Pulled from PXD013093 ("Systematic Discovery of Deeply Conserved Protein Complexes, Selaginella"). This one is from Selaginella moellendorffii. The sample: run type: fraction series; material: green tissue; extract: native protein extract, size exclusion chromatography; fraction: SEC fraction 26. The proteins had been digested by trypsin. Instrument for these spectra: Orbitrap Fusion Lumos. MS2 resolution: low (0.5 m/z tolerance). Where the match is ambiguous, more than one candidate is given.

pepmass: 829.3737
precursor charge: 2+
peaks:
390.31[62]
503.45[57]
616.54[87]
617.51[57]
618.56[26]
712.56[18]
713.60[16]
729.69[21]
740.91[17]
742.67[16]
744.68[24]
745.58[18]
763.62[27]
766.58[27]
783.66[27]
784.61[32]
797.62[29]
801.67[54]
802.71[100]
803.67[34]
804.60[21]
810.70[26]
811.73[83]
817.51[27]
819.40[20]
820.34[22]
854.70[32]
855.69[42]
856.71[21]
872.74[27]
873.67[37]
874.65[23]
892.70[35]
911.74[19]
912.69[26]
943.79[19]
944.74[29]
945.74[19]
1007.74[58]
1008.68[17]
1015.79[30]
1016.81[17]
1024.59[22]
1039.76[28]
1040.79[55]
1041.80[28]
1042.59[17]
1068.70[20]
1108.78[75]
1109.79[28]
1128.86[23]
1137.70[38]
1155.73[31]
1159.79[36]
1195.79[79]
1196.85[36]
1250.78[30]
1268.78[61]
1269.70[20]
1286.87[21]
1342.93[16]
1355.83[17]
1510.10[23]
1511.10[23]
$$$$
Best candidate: EADFSTDEM(ox)ILSAGR 0.99
PTMs: oxidation on M9
Precursor error: +1.6 ppm
Matched intensity: 40%
Cleavages seen: 11 of 14
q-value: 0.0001
Order not fixed by the main ion series: E1-A2, A13-R15
Labelled peaks:
mz,ion
390.31,y4
503.45,y5
616.54,y6
763.62,y7
892.70,y8
1007.74,y9
1108.78,y10
1195.79,y11
1342.93,y12
729.69,y13 2+
766.58,b7
1042.59,b9
1155.73,b10
1268.78,b11
1355.83,b12
1024.59,b9-H2O
1137.70,b10-H2O
1250.78,b11-H2O
1008.68,y9 isotope
1109.79,y10 isotope
1196.85,y11 isotope
1269.70,b11 isotope